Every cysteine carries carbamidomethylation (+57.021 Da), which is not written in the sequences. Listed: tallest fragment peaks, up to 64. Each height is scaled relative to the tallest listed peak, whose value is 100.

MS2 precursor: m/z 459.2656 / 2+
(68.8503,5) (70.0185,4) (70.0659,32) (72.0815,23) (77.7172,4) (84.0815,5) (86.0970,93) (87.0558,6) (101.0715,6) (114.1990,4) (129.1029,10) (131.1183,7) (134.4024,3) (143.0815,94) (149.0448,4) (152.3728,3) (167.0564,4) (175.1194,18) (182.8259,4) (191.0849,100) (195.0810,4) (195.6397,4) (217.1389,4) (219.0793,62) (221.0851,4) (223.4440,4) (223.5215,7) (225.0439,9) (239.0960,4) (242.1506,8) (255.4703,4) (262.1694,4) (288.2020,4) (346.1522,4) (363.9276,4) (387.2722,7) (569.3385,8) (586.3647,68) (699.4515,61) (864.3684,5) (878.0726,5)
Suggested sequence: SMLQAVLR [0.99]
Chemical formula: C39H72N12O11S; Calculated monoisotopic mass: 916.5164 Da; Precursor error: +0.2 ppm; Bond coverage: 5 of 7; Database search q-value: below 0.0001; Protein: Roadblock/LAMTOR2 domain-containing protein (NVIE_007270, A0A060HP40); Residues: 51-58; Protein's organism: Nitrososphaera viennensis; Order taken from the database: S1-M2, Q4-A5
Peaks accounted for: 175.1194 [y1] | 288.2020 [y2] | 387.2722 [y3] | 586.3647 [y5] | 699.4515 [y6] | 219.0793 [b2] | 569.3385 [y5-NH3] | 191.0849 [a2] | 242.1506 [int LQ] | 72.0815 [imm V] | 86.0970 [imm L/I] | 101.0715 [imm Q]

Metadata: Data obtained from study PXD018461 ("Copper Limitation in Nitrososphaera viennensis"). The sample is from Nitrososphaera viennensis EN76. Sample conditions: strain: EN76; material: cells; treatment: copper limitation (TETA chelator); time: 13 days; extract: TRIzol protein extract. Peptides were generated by digestion with trypsin. The instrument was Q Exactive Plus. Note that fragments of known charge are reported as if singly charged.